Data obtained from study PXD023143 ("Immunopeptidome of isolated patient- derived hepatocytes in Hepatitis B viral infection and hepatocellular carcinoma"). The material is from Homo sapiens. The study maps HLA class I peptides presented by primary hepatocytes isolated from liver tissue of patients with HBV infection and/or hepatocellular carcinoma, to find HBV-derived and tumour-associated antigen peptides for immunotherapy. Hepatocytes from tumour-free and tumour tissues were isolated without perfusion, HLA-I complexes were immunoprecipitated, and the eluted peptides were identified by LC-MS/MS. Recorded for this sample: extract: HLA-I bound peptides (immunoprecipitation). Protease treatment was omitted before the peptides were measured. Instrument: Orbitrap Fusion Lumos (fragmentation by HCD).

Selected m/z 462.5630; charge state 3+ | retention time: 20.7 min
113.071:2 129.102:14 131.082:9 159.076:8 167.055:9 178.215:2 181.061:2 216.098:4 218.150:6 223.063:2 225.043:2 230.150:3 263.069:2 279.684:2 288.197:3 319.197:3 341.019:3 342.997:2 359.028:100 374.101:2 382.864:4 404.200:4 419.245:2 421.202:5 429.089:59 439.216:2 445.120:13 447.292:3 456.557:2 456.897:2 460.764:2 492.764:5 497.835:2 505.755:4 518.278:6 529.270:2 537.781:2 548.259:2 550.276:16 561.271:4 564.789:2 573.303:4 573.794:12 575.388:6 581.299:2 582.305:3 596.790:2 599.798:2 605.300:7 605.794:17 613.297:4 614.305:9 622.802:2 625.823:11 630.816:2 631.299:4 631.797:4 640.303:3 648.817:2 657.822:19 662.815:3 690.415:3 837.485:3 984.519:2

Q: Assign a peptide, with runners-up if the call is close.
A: ASQDM[Oxidation]FDKKTKA [almost certain, 99%]

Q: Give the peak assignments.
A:
* 657.82 = y11++
* 605.79 = y10-NH3++
* 550.28 = y9++
* 625.82 = y11-CH4SO++
* 131.08 = a2
* 614.31 = y10++
* 159.08 = b2
* 605.30 = y10-H2O++
* 218.15 = y2
* 518.28 = y9-CH4SO++
* 575.39 = y5
* 492.76 = y8++
* 837.49 = y7
* 288.20 = y5++
* 690.42 = y6
* 640.30 = b11-NH3++
* 319.20 = y3
* 582.31 = y10-CH4SO++
* 447.29 = y4
* 648.82 = b11++
* 456.56 = precursor-H2O+++
* 279.68 = y5-NH3++
* 460.76 = y8-CH4SO++
* 419.25 = y7++
* 984.52 = y8

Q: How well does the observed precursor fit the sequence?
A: Using the theoretical m/z of 462.5625, one obtains an error of +1.1 ppm.

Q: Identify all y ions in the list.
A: y2, y3, y4, y5, y6, y7, y8, y9, y10 and y11.

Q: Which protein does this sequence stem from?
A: Hydroxymethylglutaryl-CoA synthase, mitochondrial (HMGCS2, P54868), residues 359 to 370.

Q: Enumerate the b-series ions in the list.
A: b2 and b11.